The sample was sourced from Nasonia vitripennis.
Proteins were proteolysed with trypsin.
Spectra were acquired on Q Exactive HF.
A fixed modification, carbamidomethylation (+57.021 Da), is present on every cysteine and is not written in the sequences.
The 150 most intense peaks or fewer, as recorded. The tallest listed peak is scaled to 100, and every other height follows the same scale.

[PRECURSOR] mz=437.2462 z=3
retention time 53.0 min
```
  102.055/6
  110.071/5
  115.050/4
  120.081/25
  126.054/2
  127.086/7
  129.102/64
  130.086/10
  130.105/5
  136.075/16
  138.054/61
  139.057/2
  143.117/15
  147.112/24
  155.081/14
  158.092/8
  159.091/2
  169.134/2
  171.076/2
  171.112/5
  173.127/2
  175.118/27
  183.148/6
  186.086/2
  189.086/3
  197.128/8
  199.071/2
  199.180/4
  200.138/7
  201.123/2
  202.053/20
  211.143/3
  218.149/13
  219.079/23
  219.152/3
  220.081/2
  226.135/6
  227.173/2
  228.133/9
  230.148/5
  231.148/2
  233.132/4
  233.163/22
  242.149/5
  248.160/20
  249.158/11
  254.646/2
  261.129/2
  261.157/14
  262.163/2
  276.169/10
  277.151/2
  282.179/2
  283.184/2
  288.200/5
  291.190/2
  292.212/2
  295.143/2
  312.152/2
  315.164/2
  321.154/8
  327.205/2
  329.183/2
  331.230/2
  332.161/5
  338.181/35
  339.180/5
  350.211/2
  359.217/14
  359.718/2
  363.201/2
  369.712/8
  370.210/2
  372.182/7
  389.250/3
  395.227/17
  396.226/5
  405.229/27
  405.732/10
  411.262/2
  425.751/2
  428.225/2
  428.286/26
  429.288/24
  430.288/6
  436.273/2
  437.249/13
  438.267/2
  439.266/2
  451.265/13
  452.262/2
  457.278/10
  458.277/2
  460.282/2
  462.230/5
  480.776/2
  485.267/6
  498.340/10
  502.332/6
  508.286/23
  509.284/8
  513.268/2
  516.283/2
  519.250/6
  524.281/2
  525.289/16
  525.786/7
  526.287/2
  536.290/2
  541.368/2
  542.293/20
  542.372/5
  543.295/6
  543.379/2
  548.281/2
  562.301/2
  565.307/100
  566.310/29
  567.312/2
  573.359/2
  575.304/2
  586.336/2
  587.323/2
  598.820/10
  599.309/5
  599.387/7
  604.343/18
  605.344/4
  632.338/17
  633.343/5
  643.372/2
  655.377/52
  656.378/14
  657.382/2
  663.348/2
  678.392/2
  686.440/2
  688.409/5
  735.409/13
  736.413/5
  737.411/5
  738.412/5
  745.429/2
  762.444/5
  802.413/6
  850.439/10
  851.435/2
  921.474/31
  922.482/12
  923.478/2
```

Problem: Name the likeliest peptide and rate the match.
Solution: IFKADGLGGLYR (99%)

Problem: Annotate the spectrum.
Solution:
imm F: 120.081
imm Y: 136.075
y(1)-NH3: 158.092
y(1): 175.118
y(3) 2+: 226.135
internal-GLG: 228.133
a(2): 233.163
y(4) 2+: 254.646
b(2): 261.157
b(2) M+1: 262.163
internal-KAD: 315.164
y(2)-NH3: 321.154
y(2): 338.181
b(3): 389.250
y(3): 451.265
internal-FKAD: 462.230
y(4): 508.286
y(4) M+1: 509.284
y(10)-H2O 2+: 516.283
y(10) 2+: 525.289
y(10) 2+ M+1: 525.786
y(10) 2+ M+2: 526.287
y(5)-NH3: 548.281
y(5): 565.307
y(5) M+1: 566.310
y(5) M+2: 567.312
y(11) 2+: 598.820
a(6): 604.343
a(6) M+1: 605.344
b(6): 632.338
b(6) M+1: 633.343
y(6): 678.392
y(7): 735.409
y(7) M+1: 736.413
y(8): 850.439
y(8) M+1: 851.435
y(9): 921.474
y(9) M+1: 922.482
y(9) M+2: 923.478
Another precursor seems to contribute: AM(+15.99)LFFTK/2 at m/z 437.23, with y(1) 147.112, b(2) 219.079, y(2) 248.160, b(3) 332.161, y(3) 395.227, y(4) 542.293, y(5) 655.377, y(6) 802.413